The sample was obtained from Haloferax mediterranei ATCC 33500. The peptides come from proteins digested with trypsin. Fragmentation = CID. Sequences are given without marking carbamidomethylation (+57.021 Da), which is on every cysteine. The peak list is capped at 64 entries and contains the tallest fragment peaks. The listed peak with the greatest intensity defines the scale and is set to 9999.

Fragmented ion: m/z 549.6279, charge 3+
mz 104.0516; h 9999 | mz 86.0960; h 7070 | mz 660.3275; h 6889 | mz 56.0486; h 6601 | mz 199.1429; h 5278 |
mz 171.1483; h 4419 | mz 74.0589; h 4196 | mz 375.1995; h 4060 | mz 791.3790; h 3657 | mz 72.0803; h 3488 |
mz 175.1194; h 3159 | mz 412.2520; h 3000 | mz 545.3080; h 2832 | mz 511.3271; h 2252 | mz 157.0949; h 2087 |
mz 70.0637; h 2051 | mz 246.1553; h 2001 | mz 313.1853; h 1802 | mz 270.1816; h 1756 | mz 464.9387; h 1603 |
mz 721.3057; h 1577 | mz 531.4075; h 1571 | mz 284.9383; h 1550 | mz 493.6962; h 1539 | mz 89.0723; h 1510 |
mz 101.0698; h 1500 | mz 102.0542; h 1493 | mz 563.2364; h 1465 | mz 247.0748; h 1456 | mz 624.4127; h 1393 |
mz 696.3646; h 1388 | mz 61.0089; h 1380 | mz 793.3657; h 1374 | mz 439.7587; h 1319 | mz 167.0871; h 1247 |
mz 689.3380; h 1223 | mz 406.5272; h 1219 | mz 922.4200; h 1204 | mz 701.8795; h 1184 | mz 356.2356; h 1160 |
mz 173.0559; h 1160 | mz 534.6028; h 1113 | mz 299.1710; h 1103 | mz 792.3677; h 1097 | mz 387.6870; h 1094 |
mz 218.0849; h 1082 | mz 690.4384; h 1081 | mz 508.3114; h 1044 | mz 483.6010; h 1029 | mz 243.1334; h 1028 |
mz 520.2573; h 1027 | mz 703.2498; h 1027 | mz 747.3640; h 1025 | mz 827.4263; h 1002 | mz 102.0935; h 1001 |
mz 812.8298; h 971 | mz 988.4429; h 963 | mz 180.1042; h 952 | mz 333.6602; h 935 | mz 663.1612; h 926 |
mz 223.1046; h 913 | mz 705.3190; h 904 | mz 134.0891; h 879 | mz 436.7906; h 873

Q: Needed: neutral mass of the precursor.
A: Using (m/z − 1.00728) × 3, the mass is 1645.862 Da.

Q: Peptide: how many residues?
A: 15 residues.

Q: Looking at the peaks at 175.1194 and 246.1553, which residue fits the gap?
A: The gap is 71.0359, which matches alanine (A), residue mass 71.0371.

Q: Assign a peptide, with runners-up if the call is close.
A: VVAQLLTMMDGLEAR [99%]

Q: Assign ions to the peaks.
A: 72.08: imm V, 74.06: imm T, 86.10: imm L/I, 101.07: imm Q, 102.05: imm E, 104.05: imm M, 171.15: a2, 173.06: int DG, 175.12: y1, 199.14: b2, 243.13: int LE, 246.16: y2, 247.07: int MD, 270.18: b3, 299.17: int VAQ, 313.19: int AQL, 375.20: y3, 511.33: b5, 545.31: y5, 624.41: b6, 660.33: y6, 689.34: y12++, 791.38: y7, 922.42: y8

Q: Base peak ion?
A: The peak at m/z 104.0516 is assigned to imm M, which represents the immonium ion of methionine.

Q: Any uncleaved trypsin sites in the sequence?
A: It has none.